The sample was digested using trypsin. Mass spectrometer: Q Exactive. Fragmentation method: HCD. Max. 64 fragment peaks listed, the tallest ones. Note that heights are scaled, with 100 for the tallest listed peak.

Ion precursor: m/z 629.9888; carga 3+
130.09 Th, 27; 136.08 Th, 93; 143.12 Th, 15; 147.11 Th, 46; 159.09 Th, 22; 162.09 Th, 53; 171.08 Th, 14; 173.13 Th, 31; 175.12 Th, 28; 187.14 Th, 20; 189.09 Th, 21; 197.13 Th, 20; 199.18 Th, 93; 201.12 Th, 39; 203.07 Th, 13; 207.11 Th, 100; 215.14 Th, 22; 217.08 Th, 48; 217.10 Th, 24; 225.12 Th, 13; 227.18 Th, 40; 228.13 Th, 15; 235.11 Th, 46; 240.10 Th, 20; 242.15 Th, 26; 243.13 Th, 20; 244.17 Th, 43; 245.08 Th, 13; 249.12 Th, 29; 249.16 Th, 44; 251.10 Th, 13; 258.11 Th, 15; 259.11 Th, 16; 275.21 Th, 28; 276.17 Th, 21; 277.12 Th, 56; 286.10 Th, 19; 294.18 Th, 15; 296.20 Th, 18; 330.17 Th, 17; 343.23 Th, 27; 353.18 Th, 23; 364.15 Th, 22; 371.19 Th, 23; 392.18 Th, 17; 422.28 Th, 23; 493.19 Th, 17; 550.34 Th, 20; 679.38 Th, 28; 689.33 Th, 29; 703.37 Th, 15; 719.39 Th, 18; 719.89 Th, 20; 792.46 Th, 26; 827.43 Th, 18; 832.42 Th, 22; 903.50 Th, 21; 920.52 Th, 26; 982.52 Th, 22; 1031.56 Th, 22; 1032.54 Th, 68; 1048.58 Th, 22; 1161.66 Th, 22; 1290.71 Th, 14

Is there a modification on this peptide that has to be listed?
Nope.

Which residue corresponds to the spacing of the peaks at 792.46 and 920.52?
Gap of 128.06 observed, consistent with residue mass 128.06 for glutamine (Q).

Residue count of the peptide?
Number of residues: 15.

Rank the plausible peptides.
FSSEFELQQLEQFKK
Probability correct: 0.99

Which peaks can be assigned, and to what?
130.09: y1-NH3; 147.11: y1; 207.11: a2; 217.10: b2-H2O; 235.11: b2; 275.21: y2; 353.18: int ELQ-H2O; 364.15: int SEF; 371.19: int ELQ; 422.28: y3; 493.19: int SEFE; 550.34: y4; 679.38: y5; 719.39: y11++; 719.89: y11++ M+1; 792.46: y6; 827.43: y13++; 903.50: y7-NH3; 920.52: y7; 1031.56: y8-NH3; 1048.58: y8; 1161.66: y9; 1290.71: y10

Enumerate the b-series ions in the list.
b2.